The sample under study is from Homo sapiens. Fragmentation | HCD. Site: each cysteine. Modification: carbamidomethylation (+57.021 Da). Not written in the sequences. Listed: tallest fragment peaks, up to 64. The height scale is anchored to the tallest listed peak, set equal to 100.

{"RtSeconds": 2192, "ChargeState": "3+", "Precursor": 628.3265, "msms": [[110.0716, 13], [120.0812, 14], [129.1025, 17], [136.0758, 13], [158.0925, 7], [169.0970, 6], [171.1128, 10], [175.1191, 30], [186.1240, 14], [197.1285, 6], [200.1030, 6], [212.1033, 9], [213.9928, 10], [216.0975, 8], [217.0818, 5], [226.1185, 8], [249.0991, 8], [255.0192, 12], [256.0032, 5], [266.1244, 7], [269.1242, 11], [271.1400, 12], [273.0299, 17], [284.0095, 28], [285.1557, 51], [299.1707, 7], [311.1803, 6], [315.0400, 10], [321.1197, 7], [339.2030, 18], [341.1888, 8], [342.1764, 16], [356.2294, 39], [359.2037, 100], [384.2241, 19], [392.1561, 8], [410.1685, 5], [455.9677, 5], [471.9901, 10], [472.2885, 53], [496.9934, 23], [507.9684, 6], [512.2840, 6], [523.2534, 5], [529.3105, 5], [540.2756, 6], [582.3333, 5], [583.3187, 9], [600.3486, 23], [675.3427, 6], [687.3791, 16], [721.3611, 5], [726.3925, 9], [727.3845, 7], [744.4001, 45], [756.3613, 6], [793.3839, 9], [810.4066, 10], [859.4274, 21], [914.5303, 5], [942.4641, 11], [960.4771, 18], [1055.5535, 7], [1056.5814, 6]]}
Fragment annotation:
175.1191,y1 +R
359.2037,y3 +PS
472.2885,y4 +L
600.3486,y5 +Q
687.3791,y6 +S
744.4001,y7 +G
859.4274,y8 +D
960.4771,y9 +T
171.1128,b2 +LG
285.1557,b3 +N
384.2241,b4 +V
810.4066,b9
158.0925,y1-NH3
342.1764,y3-NH3
582.3333,y5-H2O
583.3187,y5-NH3
726.3925,y7-H2O
942.4641,y9-H2O
1055.5535,y10-H2O
721.3611,b8-H2O
793.3839,b9-NH3
356.2294,a4
197.1285,internal VP
212.1033,internal PN
216.0975,internal SQ
217.0818,internal TD
269.1242,internal PNG
271.1400,internal GNV
339.2030,internal QLP
540.2756,internal PNGSAL
Peptide call: LGNVPNGSALTDGSQLPSR (confident, 99%)
PTMs: none
Molecular formula: C78H131N25O29
Precursor mass error: +1.7 ppm
Share of listed intensity explained: 65%
Taxon: Homo sapiens